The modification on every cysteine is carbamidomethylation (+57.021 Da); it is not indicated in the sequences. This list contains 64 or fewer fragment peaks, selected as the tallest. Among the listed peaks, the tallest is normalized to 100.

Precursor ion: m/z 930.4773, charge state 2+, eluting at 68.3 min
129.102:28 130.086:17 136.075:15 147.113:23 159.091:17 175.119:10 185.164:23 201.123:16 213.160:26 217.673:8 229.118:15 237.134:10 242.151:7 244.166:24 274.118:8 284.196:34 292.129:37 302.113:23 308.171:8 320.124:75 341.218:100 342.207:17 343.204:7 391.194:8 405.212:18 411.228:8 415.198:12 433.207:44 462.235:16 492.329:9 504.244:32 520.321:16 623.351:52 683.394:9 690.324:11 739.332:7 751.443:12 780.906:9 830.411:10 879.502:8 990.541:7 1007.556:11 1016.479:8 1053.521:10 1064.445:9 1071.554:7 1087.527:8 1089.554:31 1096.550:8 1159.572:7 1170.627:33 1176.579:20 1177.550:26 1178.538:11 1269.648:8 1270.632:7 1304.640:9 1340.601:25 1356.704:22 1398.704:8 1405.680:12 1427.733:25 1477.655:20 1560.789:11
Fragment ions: 147.113 y1; 244.166 y2; 341.218 y3; 623.351 y6; 751.443 y7; 879.502 y8; 1007.556 y9; 1170.627 y10; 1356.704 y11; 1427.733 y12; 320.124 b2; 433.207 b3; 504.244 b4; 690.324 b5; 129.102 y1-H2O; 130.086 y1-NH3; 990.541 y9-NH3; 302.113 b2-H2O; 415.198 b3-H2O; 292.129 a2; 405.212 a3; 136.075 Imm-Y; 159.091 Imm-W
Interpretation: (+42.01)-NYLAWYQQKPGQPPK (confidence 85%); something unlisted (confidence 15%)
Mods: acetylation on the N-terminus | Theoretical neutral mass: 1858.9366 Da | Error: +1.8 ppm | Bond coverage: 11 of 14 | Protein: Immunoglobulin kappa variable 4-1 (IGKV4-1, P06312) | Position in protein: 57-71 | Taxon: Homo sapiens | Measured neutral mass: 1858.940 Da | Residues whose order the peaks leave open: N1-Y2, P10-Q12

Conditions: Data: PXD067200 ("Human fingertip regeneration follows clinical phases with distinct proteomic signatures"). Sample from Homo sapiens. Conditions of this sample: material: wound fluid; clinical group: fingertip amputation wound; treatment: silicone finger cap. Digested with trypsin. Data were collected on Q Exactive HF.